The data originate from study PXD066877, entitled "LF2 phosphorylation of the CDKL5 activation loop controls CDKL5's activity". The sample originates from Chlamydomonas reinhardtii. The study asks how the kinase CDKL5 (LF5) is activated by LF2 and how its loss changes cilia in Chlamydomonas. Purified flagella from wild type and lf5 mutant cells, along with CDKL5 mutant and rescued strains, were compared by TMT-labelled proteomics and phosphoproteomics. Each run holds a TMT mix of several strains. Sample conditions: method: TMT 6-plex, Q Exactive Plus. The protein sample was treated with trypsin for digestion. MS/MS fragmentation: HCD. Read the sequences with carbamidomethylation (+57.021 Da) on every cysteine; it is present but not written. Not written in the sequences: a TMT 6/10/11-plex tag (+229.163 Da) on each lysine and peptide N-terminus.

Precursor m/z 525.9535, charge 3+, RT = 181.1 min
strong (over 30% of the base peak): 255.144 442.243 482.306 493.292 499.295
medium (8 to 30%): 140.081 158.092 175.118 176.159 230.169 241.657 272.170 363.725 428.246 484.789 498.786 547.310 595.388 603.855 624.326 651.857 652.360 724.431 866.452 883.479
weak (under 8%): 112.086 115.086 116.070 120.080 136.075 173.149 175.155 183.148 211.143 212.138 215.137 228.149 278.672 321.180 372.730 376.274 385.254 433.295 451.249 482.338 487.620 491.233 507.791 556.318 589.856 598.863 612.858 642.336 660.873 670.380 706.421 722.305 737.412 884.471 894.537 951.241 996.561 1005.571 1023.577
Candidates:
* S(+79.97)REGLELPLPR (prob. 99%)
PTMs: phosphorylation on S1 | Chemical formula: C63[13C]4H116N18[15N]O22P | Matched intensity: 64% | Protein match: Uncharacterized protein (CHLRE_12g545850v5, A8IY81) | Position in protein: 263-273 | Taxon: Chlamydomonas reinhardtii | Neutral mass: 1574.839 Da | Stretches of unproven order: S1-R2, G4-L5
Labelled peaks:
mz,ion
112.086,imm R-NH3
158.092,y1-NH3
175.118,y1
183.148,int(LP-CO)
211.143,int(LP)
228.149,b2-H3PO4 2+
230.169,whole tag
241.657,y4 2+
255.144,y2-NH3
272.170,y2
321.180,b4-H3PO4 2+
385.254,y3
442.243,b6-H3PO4 2+
482.306,y4
491.233,b6 2+
493.292,parent-H3PO4 3+
498.786,b7-H3PO4 2+
547.310,b8-H3PO4 2+
595.388,y5
603.855,b9-H3PO4 2+
706.421,y6-H2O
722.305,b4-NH3
724.431,y6
883.479,b6-H3PO4
894.537,y8
996.561,b7-H3PO4
1005.571,y9-H2O
1023.577,y9